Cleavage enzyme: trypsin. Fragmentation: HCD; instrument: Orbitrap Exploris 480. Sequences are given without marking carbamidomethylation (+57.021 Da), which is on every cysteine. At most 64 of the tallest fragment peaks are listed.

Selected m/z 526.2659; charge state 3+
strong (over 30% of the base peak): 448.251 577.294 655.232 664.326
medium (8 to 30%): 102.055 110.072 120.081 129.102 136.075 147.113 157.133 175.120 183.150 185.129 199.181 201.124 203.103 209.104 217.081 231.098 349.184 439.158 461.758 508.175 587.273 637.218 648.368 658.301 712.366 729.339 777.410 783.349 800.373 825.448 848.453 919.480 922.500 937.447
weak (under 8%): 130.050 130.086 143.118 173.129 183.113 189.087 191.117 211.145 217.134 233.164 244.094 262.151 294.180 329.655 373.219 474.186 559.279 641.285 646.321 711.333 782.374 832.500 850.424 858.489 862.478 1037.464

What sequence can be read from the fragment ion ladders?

Since the precursor at m/z 526.2659 has charge 3+, its neutral mass is 1575.776 Da.

Here is the y series, read from the C-terminus and starting from water plus a proton (19.018):
y1 175.120: +156.102 = R
y2 262.151: +87.031 = S
y3 349.184: +87.033 = S
y4 448.251: +99.067 = V
y5 577.294: +129.043 = E
y6 664.326: +87.032 = S
y7 777.410: +113.084 = L/I
y8 848.453: +71.043 = A
y9 919.480: +71.027 = A
From: last y ion; to: whole peptide (MH+); difference: 657.30 = a stretch that the mass alone does not identify

Beginning at a proton (1.007), read the b ions from the N-terminus:
b2 231.098: +230.091 = possibly E + T, or M + V
b4 474.186: +243.088 = possibly D + Q, or E + N, or G + W
b5 587.273: +113.087 = L/I
b6 658.301: +71.028 = A
b7 729.339: +71.038 = A
b8 800.373: +71.034 = A

These singly charged ions give only part of the sequence: {230.091}{243.088}LAAALSEVSSR. Any L could be I.

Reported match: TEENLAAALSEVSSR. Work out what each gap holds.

230.091 Da is TE, whose residues add up to 230.090.
243.088 Da is EN, whose residues add up to 243.086.
Its calculated mass is 1575.774 Da, and the precursor gives 1575.776.

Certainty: 0.99
Peak identities:
m/z 102.055: Imm-E
m/z 157.133: int. LA-CO
m/z 173.129: int. LS-CO
m/z 175.120: y1
m/z 183.113: int. LS-H2O
m/z 185.129: int. LA
m/z 189.087: int. SE-CO
m/z 201.124: int. LS
m/z 203.103: a2
m/z 217.081: int. SE
m/z 231.098: b2
m/z 244.094: int. EN
m/z 262.151: y2
m/z 349.184: y3
m/z 448.251: y4
m/z 474.186: b4
m/z 559.279: y5-H2O
m/z 577.294: y5
m/z 587.273: b5
m/z 641.285: b6-NH3
m/z 646.321: y6-H2O
m/z 658.301: b6
m/z 664.326: y6
m/z 711.333: b7-H2O
m/z 729.339: b7
m/z 777.410: y7
m/z 782.374: b8-H2O
m/z 783.349: b8-NH3
m/z 800.373: b8
m/z 848.453: y8
m/z 919.480: y9
Further peaks fit a co-eluting peptide: HADDSEPLSM[Oxidation]LAFK, charge 3, m/z 526.25; its peaks: y1 147.113, b2 209.104, y2 294.180, b4 439.158, b6 655.232, y6 712.366, y7 825.448